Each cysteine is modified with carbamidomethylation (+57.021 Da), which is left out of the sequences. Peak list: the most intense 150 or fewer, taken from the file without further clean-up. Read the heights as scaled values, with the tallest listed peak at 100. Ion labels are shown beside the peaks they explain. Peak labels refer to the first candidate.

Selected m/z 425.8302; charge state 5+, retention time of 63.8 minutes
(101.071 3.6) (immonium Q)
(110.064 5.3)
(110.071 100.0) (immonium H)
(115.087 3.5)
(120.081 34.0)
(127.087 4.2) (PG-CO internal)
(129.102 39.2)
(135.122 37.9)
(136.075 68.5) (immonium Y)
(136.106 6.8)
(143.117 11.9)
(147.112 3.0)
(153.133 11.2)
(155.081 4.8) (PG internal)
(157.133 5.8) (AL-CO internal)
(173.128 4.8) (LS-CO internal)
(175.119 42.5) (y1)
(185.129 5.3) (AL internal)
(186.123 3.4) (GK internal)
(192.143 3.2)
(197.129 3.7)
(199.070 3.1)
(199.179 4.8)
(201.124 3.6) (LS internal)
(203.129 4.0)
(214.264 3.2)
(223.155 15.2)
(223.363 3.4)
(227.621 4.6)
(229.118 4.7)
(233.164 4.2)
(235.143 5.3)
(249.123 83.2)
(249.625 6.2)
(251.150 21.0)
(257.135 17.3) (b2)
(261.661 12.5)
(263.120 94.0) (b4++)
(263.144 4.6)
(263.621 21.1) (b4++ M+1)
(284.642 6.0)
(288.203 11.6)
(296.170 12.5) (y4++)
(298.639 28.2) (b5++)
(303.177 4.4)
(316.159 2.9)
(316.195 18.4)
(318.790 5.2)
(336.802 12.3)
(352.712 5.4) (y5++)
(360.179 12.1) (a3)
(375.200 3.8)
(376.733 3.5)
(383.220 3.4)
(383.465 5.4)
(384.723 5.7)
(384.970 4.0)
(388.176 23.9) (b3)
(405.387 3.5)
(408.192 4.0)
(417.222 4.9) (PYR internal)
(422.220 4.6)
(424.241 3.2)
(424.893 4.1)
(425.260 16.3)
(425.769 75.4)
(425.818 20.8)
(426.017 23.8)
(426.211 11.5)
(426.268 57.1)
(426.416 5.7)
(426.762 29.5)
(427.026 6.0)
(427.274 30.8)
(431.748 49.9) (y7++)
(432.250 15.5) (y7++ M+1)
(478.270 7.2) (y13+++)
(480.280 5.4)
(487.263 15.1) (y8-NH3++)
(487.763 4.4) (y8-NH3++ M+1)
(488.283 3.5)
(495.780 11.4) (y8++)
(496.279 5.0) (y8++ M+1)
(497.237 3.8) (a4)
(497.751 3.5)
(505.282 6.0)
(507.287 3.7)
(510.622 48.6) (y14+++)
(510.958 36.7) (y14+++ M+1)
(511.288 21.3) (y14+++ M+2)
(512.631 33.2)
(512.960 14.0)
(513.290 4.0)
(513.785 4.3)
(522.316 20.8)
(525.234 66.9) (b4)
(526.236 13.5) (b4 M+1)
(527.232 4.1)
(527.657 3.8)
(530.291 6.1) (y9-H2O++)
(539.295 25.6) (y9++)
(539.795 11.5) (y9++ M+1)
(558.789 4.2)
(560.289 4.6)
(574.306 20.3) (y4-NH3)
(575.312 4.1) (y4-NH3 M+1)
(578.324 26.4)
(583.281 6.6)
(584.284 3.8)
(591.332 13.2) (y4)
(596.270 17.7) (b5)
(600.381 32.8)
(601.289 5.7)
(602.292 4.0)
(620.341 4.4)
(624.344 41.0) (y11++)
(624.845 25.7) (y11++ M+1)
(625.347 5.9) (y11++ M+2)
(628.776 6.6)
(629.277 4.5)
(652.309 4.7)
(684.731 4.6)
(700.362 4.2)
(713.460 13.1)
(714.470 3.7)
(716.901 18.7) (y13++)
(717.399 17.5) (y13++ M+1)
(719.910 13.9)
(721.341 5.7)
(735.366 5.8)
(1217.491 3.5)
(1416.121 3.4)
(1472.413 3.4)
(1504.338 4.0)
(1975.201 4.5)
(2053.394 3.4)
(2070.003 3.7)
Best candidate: [Carbamyl]-GRMHAPGKGLSQSALPYRR
How sure: 99%
Theoretical neutral mass: 2124.1123 Da
Error: +1.1 ppm
Protein match: Small ribosomal subunit protein uS15 (RPS13, P62277)
Location: 2-20
Species: Homo sapiens
Observed mass: 2124.115 Da
Stretches of unproven order: G1-R2, G7-K8, G9-L10, S13-A14, P16-R18

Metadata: Organism: Homo sapiens. Proteins were subjected to digestion with trypsin. Spectra were acquired by HCD fragmentation.